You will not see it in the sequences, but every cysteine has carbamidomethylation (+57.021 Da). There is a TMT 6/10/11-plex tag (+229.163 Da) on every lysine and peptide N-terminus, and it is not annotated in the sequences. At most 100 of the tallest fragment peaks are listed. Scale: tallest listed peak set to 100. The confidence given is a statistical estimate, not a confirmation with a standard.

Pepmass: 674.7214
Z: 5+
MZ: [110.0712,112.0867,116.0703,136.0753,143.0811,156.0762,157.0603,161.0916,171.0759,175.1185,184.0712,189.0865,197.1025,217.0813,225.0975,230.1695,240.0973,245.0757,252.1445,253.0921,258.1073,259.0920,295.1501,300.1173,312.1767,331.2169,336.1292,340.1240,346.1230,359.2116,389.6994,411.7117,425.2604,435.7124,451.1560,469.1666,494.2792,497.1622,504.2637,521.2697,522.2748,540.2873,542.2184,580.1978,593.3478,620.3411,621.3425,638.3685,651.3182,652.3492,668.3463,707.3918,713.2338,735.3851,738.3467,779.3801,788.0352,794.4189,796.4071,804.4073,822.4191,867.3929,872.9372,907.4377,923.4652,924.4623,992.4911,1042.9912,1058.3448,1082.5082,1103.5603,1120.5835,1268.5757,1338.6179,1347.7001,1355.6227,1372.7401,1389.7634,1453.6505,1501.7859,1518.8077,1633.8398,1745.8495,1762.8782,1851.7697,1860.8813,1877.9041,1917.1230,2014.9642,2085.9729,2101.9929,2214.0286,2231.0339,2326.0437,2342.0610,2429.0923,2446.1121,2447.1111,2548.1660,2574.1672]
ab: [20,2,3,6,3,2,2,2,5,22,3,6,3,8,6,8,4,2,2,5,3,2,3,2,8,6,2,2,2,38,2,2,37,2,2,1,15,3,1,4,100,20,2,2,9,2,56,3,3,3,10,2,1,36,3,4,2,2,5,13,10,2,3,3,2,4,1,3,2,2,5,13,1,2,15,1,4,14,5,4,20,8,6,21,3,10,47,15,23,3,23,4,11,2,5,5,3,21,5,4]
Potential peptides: {"EYVNSTSEESHDEDEIRPVQQQDLHR": "99%"}
Modifications: only the fixed ones
Formula: C137[13C]4H218N41[15N]O54
Mass error: -0.1 ppm
Intensity explained: 88%
Bonds covered: 22 of 25
Taxon: Homo sapiens
Neutral mass: 3368.571 Da
Annotated peaks: H immonium (110.0712), R-NH3 immonium (112.0867), Y immonium (136.0753), internal ST-CO (161.0916), internal ST-H2O (171.0759), y1 (175.1185), internal ST (189.0865), internal SH-CO (197.1025), internal SE (217.0813), internal SH (225.0975), whole tag (230.1695), internal DE (245.0757), internal HD (253.0921), internal EE (259.0920), y2-NH3 (295.1501), y2 (312.1767), a1 (331.2169), internal SHD (340.1240), internal SEE (346.1230), b1 (359.2116), y6-H2O^2 (389.6994), y3 (425.2604), internal ESHD (469.1666), a2 (494.2792), internal HDED (497.1622), b2-H2O (504.2637), b2 (522.2748), y4 (540.2873), a3 (593.3478), b3 (621.3425), y5-NH3 (651.3182), y5 (668.3463), a4 (707.3918), b4 (735.3851), y6-NH3 (779.3801), a5 (794.4189), y6 (796.4071), b5-H2O (804.4073), b5 (822.4191), y14-H2O^2 (872.9372), y7-NH3 (907.4377), b6 (923.4652), y7 (924.4623), b7-H2O (992.4911), y17-NH3^2 (1042.9912), y9-NH3 (1103.5603), y9 (1120.5835), b9 (1268.5757), b10 (1355.6227), y11-NH3 (1372.7401), y11 (1389.7634), y12-NH3 (1501.7859), y12 (1518.8077), y13 (1633.8398), y14-NH3 (1745.8495), y14 (1762.8782), b14 (1851.7697), y15-NH3 (1860.8813), y15 (1877.9041), y16 (2014.9642), y17 (2101.9929), y18-NH3 (2214.0286), y18 (2231.0339), y19-H2O (2342.0610), b19-NH3 (2429.0923), b19 (2446.1121), y20 (2447.1111), y21 (2548.1660), b20 (2574.1672)

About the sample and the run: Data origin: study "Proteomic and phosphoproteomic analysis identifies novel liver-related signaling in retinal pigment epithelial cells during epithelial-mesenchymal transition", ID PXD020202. Sample: Homo sapiens. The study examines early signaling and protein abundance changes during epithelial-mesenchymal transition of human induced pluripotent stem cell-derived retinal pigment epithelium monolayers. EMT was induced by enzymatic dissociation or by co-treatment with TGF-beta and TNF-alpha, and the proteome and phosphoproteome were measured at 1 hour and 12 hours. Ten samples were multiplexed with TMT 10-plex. Experimental condition: strain: hiPSC-derived retinal pigment epithelium (from IMR-90 fibroblast iPSCs); material: cells. The protease here was trypsin. What were the spectra measured on? Q Exactive. Peaks come from MaxQuant's processed lists, in which most multiply charged fragments are given as 1+.